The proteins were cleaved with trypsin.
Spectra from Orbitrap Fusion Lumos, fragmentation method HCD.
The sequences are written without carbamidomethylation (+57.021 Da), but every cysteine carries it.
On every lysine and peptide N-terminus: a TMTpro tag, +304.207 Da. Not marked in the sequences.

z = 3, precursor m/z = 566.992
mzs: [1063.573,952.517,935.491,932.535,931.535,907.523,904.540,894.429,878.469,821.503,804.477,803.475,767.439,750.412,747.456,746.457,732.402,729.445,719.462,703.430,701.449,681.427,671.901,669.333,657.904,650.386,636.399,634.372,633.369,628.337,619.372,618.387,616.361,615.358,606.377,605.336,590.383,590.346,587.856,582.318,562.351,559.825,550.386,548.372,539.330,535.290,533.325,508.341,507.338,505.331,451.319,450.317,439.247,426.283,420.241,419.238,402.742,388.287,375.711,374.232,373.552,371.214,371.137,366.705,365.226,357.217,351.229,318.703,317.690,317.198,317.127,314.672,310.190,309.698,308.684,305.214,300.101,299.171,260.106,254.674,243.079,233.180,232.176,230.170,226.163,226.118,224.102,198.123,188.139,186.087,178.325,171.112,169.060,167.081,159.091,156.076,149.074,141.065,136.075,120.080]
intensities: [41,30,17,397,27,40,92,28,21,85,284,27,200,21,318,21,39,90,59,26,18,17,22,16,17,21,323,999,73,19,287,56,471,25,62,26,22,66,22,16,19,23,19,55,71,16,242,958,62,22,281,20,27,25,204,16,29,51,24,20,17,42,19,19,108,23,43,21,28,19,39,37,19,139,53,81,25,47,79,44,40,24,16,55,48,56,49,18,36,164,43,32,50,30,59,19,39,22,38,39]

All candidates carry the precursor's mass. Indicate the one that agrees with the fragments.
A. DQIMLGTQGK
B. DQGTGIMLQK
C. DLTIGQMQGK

C fits best. Ion types: b and y; matched: 8 for A, 3 for B and 15 for C.

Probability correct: 0.99
Fragment ions: b3+ = 634.372, y2+ = 508.341, b3-H2O+ = 616.361, b6+ = 932.535, y3+ = 636.399, b4+ = 747.456, y3-NH3+ = 619.372, b5+ = 804.477, y1+ = 451.319, b2+ = 533.325, b1+ = 420.241, y4+ = 767.439, internal GQ = 186.087, a6+ = 904.540, b4-H2O+ = 729.445, tag ion = 305.214, internal QM = 260.106, a3+ = 606.377, a4+ = 719.462, y3-H2O+ = 618.387, y1++ = 226.163, internal IGQ = 299.171, y2++ = 254.674, b7+ = 1063.573, internal GQM = 317.127, internal IG = 171.112, y6+ = 952.517, y4-NH3++ = 375.711, a2+ = 505.331, y4-NH3+ = 750.412, y5-NH3+ = 878.469, y3++ = 318.703, y3-NH3++ = 310.190, y6-NH3+ = 935.491